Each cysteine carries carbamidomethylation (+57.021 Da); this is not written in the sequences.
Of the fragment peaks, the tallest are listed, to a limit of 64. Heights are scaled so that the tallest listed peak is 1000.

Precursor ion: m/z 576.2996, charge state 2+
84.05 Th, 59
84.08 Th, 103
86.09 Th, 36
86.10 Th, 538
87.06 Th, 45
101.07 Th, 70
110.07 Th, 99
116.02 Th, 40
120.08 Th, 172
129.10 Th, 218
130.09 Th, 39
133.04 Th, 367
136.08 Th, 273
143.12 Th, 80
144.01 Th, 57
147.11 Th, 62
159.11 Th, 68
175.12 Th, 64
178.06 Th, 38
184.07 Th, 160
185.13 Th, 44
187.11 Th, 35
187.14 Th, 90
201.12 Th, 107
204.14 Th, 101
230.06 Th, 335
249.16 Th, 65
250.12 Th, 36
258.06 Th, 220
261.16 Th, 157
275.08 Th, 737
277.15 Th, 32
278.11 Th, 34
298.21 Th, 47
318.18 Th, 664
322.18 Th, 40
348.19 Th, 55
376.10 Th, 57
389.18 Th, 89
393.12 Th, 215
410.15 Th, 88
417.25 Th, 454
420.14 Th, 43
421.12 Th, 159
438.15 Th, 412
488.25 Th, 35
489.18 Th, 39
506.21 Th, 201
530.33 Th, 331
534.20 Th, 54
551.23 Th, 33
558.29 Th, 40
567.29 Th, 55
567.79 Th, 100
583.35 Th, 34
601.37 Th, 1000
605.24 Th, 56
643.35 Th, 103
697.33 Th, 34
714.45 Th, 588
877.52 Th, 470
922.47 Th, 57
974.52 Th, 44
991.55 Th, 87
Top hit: CNYLALVGGGK (prob. 99%)
Mods: only the fixed ones
Theoretical neutral mass: 1150.5805 Da
Matched intensity: 76%
Bond coverage: 10 of 10
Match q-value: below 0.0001
Fragment annotation:
K-NH3 immonium 84.08
L/I immonium 86.10
N immonium 87.06
y1-H2O 129.10
y1-NH3 130.09
a1 133.04
Y immonium 136.08
y1 147.11
int(LA) 185.13
y2-NH3 187.11
y2 204.14
int(YL-CO) 249.16
int(NY-CO) 250.12
b2-NH3 258.06
y3 261.16
b2 275.08
int(YL) 277.15
int(NY) 278.11
int(LAL) 298.21
y4 318.18
int(YLA) 348.19
a3 410.15
y5 417.25
b3-H2O 420.14
b3-NH3 421.12
b3 438.15
y6 530.33
b4-NH3 534.20
b4 551.23
precursor-H2O^2 567.29
precursor-NH3^2 567.79
y7 601.37
b5-NH3 605.24
y8 714.45
y9 877.52
y10 991.55

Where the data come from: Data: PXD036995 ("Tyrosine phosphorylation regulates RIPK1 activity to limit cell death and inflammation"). The sample was sourced from Homo sapiens. Experimental condition: strain: HEK293T; material: cells; genotype: overexpression of Flag-tagged human RIPK1; treatment: anti-Flag pull-down of Flag-RIPK1; extract: anti-Flag immunoprecipitate, in-gel tryptic digest. Peptides were produced with trypsin as the protease. MS instrument: Orbitrap Fusion | fragmentation: HCD.